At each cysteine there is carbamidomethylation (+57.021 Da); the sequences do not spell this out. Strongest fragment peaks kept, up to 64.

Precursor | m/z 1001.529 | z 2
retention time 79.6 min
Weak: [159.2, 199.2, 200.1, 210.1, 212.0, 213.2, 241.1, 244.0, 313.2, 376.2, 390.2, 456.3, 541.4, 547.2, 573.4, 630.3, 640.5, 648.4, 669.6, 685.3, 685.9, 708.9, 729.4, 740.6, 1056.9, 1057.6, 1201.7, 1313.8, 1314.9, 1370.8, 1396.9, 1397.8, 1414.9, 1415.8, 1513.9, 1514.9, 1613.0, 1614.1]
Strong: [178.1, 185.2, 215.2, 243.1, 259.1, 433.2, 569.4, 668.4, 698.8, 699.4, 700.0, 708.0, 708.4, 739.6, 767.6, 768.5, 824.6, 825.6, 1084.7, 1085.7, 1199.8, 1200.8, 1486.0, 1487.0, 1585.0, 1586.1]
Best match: RLGELVVGPYDNTVVLEE
Conf.: 99%
PTMs: none; Molecular formula: C89H144N22O30; Calculated monoisotopic mass: 2001.0419 Da; Matched intensity: 52%; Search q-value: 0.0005; Neutral mass: 2001.043 Da
Explained peaks: y3 390.2 | b4 456.3 | b5 569.4 | b6 668.4 | b7 767.6 | b8 824.6 | b10 1084.7 | b11 1199.8 | b12 1313.8 | b13 1414.9 | b13++ 708.0 | b14 1513.9 | b15 1613.0 | y13-H2O 1415.8 | b13-H2O 1396.9 | a5 541.4 | a6 640.5 | a7 739.6 | a10 1056.9 | b6 iso1 669.6 | b7 iso1 768.5 | b8 iso1 825.6 | b10 iso1 1085.7 | b11 iso1 1200.8 | b12 iso1 1314.9 | b14 iso1 1514.9 | b15 iso1 1614.1

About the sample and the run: The enzyme used for digestion was trypsin. Fragmentation type: HCD. Fragments were measured at unit resolution, so match them within 0.5 m/z.